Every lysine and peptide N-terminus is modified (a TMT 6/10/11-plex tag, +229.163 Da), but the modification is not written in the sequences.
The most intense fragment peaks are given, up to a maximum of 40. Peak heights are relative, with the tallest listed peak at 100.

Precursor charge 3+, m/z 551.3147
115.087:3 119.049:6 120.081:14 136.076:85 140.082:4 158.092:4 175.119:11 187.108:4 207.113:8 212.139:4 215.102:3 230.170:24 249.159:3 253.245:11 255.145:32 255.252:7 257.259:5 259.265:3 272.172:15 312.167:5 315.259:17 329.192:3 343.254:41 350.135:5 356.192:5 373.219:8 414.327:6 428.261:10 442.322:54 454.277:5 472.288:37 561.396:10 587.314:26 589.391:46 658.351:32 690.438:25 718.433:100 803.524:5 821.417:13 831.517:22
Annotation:
| m/z | ion |
|---|---|
| 120.081 | immonium F |
| 136.076 | immonium Y |
| 158.092 | y1-NH3 |
| 175.119 | y1 |
| 187.108 | int(DV-CO) |
| 215.102 | int(DV) |
| 230.170 | cleaved tag |
| 255.145 | y2-NH3 |
| 272.172 | y2 |
| 315.259 | a1 |
| 343.254 | b1 |
| 350.135 | int(YAD) |
| 356.192 | y3-NH3 |
| 373.219 | y3 |
| 414.327 | a2 |
| 442.322 | b2 |
| 454.277 | y4-H2O |
| 472.288 | y4 |
| 561.396 | a3 |
| 587.314 | y5 |
| 589.391 | b3 |
| 658.351 | y6 |
| 690.438 | a4 |
| 718.433 | b4 |
| 803.524 | a5 |
| 821.417 | y7 |
| 831.517 | b5 |
Call: IVFELYADVTPR (firm, 99%)
Monoisotopic mass: 1650.9184 Da
Precursor mass error: +2.3 ppm
Matched intensity: 90%

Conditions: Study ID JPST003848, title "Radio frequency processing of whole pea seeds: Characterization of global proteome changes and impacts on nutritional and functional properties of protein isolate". The sample was sourced from Lathyrus oleraceus subsp. oleraceus. Recorded for this sample: material: seed protein isolate. The proteins had been digested by trypsin. Run on Q Exactive.